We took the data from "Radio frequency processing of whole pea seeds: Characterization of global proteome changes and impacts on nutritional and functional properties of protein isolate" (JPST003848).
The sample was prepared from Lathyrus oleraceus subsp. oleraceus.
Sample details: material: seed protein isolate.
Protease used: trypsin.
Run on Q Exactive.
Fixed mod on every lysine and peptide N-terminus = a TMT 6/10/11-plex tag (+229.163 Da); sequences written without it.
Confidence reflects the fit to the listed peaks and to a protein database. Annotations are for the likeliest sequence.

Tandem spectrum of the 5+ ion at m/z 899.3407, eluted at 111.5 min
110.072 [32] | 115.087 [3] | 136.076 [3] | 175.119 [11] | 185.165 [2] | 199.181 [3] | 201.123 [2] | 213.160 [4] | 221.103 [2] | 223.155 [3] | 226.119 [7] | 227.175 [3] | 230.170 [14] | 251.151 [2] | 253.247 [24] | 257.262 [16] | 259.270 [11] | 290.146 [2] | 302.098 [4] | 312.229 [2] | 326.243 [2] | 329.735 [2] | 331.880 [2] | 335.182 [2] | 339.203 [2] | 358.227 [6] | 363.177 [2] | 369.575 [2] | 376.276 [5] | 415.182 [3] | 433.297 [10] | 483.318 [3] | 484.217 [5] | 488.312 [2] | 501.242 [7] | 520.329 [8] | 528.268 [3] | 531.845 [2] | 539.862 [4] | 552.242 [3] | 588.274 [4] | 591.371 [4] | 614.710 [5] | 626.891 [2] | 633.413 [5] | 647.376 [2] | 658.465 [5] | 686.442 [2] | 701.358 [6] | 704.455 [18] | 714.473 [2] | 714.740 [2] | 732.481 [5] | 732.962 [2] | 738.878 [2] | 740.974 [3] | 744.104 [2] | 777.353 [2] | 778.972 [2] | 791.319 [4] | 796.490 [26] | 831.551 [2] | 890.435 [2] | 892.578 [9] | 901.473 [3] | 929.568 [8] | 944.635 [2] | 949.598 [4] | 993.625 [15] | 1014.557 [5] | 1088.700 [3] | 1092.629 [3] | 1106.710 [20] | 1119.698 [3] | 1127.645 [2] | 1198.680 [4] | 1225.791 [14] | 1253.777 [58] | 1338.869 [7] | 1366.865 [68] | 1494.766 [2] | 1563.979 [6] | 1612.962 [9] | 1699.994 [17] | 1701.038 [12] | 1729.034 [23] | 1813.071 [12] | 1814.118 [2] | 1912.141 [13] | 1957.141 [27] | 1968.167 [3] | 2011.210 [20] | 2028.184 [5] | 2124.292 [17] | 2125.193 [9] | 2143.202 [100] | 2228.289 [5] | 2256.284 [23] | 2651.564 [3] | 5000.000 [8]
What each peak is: {"b15": 2143.202, "b8": 1366.865, "b7": 1253.777, "H immonium": 110.072, "b13": 1957.141, "b10++": 796.490, "b16": 2256.284, "b11": 1729.034, "b6": 1106.710, "y17": 2011.210, "y18": 2124.292, "y14": 1699.994, "b5": 993.625, "cleaved tag": 230.170, "y16": 1912.141, "y15": 1813.071, "a11": 1701.038, "y1": 175.119, "b15-H2O": 2125.193, "b4": 892.578, "y13": 1612.962, "y4": 501.242, "int(PQ)": 226.119, "a8": 1338.869, "y6": 701.358, "b2": 658.465, "b12+++": 614.710, "y9": 1014.557, "b14": 2028.184, "y4-NH3": 484.217, "a16": 2228.289, "int(LV)": 213.160, "int(DAD)": 302.098, "y5": 588.274, "y11": 1198.680, "int(HI-CO)": 223.155, "b6-H2O": 1088.700, "y23": 2651.564, "y8": 901.473, "int(IDAD)": 415.182, "int(LI)": 227.175, "int(LI-CO)": 199.181, "int(HI)": 251.151, "b2++": 329.735, "y10": 1127.645, "b5-H2O++": 488.312, "b6+++": 369.575, "b5+++": 331.880, "int(LVV)": 312.229, "int(LS)": 201.123, "int(PQH)": 363.177, "int(ILV)": 326.243, "y2": 290.146, "int(LV-CO)": 185.165, "int(LPQ)": 339.203}
Match: AKPHTIFLPQHIDADLILVVLSGKAILTVLSPNDR
Conf.: firm
PTMs: only the fixed ones
Chemical formula: C199[13C]12H350N49[15N]3O54
Monoisotopic mass: 4491.6554 Da
Precursor error: +2.6 ppm
Bonds covered: 28 of 34
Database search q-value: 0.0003
Precursor neutral mass: 4491.667 Da
Stretches of unproven order: A1-K2, P3-H4, P9-Q10, G23-K24, T28-V29, P32-N33